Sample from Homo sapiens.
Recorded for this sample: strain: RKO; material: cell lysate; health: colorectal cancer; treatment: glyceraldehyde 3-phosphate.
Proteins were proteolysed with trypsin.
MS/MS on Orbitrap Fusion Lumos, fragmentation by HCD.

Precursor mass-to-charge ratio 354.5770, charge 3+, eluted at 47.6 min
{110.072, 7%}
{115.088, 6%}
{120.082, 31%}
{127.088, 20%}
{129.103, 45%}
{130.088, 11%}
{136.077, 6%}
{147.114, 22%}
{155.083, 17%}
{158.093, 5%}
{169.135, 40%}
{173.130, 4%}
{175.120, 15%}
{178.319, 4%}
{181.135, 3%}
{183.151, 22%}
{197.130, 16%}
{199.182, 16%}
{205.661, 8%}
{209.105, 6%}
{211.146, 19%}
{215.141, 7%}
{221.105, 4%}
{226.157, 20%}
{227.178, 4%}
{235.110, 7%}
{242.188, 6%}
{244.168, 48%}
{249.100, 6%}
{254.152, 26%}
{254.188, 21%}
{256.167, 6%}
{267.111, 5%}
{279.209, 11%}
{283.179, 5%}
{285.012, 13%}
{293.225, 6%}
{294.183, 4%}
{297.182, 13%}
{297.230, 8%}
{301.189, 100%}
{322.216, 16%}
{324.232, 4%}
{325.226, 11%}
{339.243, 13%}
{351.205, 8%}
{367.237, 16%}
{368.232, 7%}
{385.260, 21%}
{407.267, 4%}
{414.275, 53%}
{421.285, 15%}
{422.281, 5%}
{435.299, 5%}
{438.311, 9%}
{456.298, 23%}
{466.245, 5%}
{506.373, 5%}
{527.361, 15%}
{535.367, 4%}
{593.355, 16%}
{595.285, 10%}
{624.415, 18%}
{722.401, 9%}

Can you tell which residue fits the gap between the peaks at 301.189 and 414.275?
Measured gap 113.086 versus residue mass 113.084: a match to leucine or isoleucine (L/I).

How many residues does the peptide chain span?
Residue count: 10.

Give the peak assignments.
y1 +K at 147.114, y2 +P at 244.168, y3 +G at 301.189, y4 +I at 414.275, y5 +L at 527.361, y6 +P at 624.415, b2 +LK at 242.188, b3 +P at 339.243, b4 +V at 438.311, b5 +P at 535.367, y1-H2O at 129.103, y1-NH3 at 130.088, y2-H2O at 226.157, y3-H2O at 283.179, b3-NH3 at 322.216, b4-NH3 at 421.285, b4-NH3²⁺ at 211.146, internal-PVP at 294.183, internal-PLI at 324.232, internal-KPV at 325.226, internal-PVPL at 407.267, internal-KPVP at 422.281

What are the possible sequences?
{"LKPVPLIGPK": "almost certain"}

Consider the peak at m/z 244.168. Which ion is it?
mz=244.168; ion=y2; description=the last 2 residues (PK), charge 1+

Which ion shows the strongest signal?
m/z 301.189 corresponds to y3, i.e. the last 3 residues (GPK), charge 1+.